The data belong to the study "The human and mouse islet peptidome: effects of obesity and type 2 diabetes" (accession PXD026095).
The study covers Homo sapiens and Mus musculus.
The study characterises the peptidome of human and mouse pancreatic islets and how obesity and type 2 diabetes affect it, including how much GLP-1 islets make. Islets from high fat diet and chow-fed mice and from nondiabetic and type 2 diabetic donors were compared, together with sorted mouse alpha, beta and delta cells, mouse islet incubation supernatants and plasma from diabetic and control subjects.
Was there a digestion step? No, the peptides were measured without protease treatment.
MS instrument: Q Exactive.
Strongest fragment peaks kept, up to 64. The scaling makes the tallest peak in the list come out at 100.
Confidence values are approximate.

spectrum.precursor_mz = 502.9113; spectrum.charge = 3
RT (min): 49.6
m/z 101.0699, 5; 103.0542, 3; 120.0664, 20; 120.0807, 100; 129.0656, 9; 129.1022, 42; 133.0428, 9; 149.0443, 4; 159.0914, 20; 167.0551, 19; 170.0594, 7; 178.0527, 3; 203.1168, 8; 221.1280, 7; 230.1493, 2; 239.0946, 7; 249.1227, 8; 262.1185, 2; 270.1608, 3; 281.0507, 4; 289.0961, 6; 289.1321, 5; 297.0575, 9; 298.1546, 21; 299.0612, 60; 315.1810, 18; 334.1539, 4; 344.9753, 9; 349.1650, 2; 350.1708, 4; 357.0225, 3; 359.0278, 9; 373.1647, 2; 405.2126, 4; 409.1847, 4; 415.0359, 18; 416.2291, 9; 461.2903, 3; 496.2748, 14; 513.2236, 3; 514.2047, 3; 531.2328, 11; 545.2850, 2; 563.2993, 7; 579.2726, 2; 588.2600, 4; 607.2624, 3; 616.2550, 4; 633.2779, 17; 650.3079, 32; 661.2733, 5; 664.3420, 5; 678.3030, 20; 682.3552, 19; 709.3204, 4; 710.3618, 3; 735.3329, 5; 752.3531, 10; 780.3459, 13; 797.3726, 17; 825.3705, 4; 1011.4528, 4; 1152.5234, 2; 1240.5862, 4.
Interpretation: AGC(cam)KNFFWKTFT - 0.99
Formula: C72H99N17O17S | Matched intensity: 49% | Precursor neutral mass: 1505.712 Da
Fragment annotation:
a2	101.07
y1	120.07
imm F	120.08
b2	129.07
imm C(cam)	133.04
imm W	159.09
y2-H2O	249.12
b3	289.10
y3-H2O	350.17
internal-NFF	409.18
internal-WKT	416.23
y4	496.27
b5-H2O	513.22
b5-NH3	514.20
b5	531.23
internal-FWKT	563.30
a6	650.31
b6-NH3	661.27
y5-H2O	664.34
b6	678.30
y5	682.36
a7	797.37
b7	825.37
b8	1011.45
b10	1240.59